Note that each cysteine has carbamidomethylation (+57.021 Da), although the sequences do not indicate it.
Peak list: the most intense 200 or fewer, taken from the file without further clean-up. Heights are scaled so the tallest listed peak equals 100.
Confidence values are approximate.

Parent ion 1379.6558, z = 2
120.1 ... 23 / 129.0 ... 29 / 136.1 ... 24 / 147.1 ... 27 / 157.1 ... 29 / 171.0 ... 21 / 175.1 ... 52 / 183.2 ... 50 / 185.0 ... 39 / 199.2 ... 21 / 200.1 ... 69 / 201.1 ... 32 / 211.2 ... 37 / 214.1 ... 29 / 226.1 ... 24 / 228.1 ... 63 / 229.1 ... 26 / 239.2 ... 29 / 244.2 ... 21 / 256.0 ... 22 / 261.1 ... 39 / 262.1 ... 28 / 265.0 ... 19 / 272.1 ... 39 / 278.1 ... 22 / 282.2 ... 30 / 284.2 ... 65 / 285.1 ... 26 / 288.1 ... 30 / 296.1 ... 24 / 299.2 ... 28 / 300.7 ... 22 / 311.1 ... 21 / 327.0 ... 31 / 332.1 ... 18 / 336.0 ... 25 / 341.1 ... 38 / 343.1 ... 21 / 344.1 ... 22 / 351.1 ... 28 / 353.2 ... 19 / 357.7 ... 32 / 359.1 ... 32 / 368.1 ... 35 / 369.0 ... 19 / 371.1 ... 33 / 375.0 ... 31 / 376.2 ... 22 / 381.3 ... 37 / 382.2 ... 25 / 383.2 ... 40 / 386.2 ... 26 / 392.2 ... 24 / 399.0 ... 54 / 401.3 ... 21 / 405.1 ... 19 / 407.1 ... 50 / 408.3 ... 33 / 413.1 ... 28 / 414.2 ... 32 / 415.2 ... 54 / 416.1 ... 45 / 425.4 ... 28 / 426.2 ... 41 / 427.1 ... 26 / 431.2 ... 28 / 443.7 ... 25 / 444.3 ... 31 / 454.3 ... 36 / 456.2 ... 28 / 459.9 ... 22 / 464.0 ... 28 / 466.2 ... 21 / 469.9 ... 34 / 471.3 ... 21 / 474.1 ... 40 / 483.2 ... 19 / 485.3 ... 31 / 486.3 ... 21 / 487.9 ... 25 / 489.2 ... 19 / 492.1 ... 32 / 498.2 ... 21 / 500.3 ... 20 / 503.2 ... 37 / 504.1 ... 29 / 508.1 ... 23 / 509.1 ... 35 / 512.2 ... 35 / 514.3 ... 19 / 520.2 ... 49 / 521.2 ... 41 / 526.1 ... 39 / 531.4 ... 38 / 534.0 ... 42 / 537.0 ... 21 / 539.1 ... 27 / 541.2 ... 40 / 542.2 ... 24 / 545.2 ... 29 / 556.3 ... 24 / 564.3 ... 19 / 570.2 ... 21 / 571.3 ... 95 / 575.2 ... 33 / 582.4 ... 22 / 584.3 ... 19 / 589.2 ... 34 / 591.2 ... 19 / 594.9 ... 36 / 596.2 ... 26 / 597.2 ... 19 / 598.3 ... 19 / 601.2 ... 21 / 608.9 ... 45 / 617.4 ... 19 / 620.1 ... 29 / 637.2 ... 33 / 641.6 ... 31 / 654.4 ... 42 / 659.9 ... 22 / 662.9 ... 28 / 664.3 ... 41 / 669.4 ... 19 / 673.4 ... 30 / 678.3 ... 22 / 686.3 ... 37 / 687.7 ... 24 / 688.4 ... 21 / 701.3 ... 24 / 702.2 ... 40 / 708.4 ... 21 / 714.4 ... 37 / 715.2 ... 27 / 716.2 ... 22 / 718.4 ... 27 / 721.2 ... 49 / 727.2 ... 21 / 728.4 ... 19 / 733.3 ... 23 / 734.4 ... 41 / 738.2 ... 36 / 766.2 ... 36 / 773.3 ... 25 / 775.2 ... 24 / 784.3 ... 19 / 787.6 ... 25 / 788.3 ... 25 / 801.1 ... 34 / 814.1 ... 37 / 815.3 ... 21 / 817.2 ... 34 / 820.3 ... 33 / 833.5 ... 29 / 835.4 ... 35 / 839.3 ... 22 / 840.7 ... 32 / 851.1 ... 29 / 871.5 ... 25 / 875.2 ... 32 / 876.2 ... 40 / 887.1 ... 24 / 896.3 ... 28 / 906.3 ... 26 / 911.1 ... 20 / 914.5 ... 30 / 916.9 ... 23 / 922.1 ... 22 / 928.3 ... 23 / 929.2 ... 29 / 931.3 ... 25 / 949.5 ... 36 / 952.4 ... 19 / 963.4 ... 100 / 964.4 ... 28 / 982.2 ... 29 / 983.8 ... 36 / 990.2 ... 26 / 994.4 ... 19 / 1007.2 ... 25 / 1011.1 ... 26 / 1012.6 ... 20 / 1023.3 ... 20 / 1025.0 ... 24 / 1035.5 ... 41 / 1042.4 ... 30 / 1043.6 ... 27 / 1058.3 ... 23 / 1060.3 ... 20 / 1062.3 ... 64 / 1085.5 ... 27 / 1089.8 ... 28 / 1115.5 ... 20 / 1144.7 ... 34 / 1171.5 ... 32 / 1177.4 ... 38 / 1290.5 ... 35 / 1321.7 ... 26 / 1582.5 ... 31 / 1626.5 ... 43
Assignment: NLGTYGDQDLVEYIDVGATYYFNK
Match confidence: 90%
Cleavages seen: 14 of 23 | Measured neutral mass: 2757.297 Da | Residues whose order the peaks leave open: N1-L2, Y5-D7, Q8-D9, L10-Y13, D15-V16, Y21-F22
Annotation: 147.1 (y1), 261.1 (y2), 571.3 (y4), 734.4 (y5), 835.4 (y6), 906.3 (y7), 963.4 (y8), 1177.4 (y10), 1290.5 (y11), 228.1 (b2), 285.1 (b3), 386.2 (b4), 721.2 (b7), 964.4 (b9), 368.1 (b4-H2O), 589.2 (b6-NH3), 1060.3 (b10-NH3), 200.1 (a2), 120.1 (F immonium), 136.1 (Y immonium)

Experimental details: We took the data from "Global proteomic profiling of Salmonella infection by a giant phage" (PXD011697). The biological source of the sample is Salmonella phage SPN3US. The sample: material: cells; medium: M9CA medium with glucose. The protein sample was treated with trypsin for digestion. MS instrument: Orbitrap Fusion Lumos. Expect fragment mass errors of up to 0.5 m/z.